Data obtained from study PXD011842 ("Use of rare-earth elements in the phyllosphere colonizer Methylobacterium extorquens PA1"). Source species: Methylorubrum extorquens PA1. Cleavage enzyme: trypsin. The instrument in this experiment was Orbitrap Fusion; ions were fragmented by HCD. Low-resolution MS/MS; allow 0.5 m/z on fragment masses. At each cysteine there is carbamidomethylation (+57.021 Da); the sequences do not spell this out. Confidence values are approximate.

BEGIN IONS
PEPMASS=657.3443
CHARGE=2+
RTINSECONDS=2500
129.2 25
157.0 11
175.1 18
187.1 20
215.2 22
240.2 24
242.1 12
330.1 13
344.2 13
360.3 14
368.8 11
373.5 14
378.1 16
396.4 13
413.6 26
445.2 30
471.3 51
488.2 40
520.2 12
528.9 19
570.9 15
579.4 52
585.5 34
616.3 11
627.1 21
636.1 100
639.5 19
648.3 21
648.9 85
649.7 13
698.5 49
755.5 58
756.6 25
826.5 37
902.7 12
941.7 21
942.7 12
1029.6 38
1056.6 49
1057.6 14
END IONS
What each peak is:
ion	m/z
y1	175.1
y3	360.3
y6	698.5
y7	755.5
y8	826.5
y9	941.7
y10	1056.6
y10++	528.9
y11++	585.5
b6	616.3
b2-H2O	240.2
y9++ or y4-NH3	471.3
b4 or y4	488.2
precursor-H2O++	648.3
y7 iso1	756.6
y9 iso1	942.7
y10 iso1	1057.6
Ranking:
#1 (+43.01)-TLDDAGPLQGKR: probable
Formula: C54H92N18O20
Theoretical neutral mass: 1312.6735 Da
Precursor mass error: +0.4 ppm
Cleavages seen: 8 of 11
Measured neutral mass: 1312.674 Da
Order not shown by the fragments: P7-Q9, G10-K11